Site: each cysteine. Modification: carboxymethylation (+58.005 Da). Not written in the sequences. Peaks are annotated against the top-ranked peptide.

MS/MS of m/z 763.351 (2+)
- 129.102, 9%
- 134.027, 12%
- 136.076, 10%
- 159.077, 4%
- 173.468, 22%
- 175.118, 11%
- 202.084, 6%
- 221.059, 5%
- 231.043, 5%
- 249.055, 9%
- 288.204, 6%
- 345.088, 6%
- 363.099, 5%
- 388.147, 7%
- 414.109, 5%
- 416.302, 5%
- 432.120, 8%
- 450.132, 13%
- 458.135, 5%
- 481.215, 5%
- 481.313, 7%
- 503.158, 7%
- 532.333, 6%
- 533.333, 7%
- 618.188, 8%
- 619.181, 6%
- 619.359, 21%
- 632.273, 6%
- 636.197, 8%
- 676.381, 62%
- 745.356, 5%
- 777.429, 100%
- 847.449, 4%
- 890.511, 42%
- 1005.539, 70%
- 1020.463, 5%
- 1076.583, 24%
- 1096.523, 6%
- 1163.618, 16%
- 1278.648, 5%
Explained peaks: a(1) (134.027), int(SA) (159.077), y(1) (175.118), int(SN) (202.084), a(2) (221.059), b(2)-H2O (231.043), b(2) (249.055), y(2) (288.204), b(3)-H2O (345.088), b(3) (363.099), int(NSAD) (388.147), b(4)-H2O (432.120), b(4) (450.132), b(5)-H2O (503.158), b(6)-H2O (618.188), y(5) (619.359), b(6) (636.197), y(6) (676.381), y(7) (777.429), y(8) (890.511), y(9) (1005.539), y(10) (1076.583), y(11) (1163.618)
First choice: CSNSADITGPSFIR (confidence 0.99)
Calculated monoisotopic mass: 1524.6879 Da; Explained intensity: 79%; Backbone bonds with an ion: 10 of 13; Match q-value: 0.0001; Source protein: Rho GTPase-activating protein 29 (ARHGAP29, Q52LW3); Species: Homo sapiens; Observed mass: 1524.687 Da

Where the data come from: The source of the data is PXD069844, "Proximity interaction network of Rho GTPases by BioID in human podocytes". The biological source of the sample is Homo sapiens. Peptides were generated by digestion with trypsin. MS used: Orbitrap Fusion.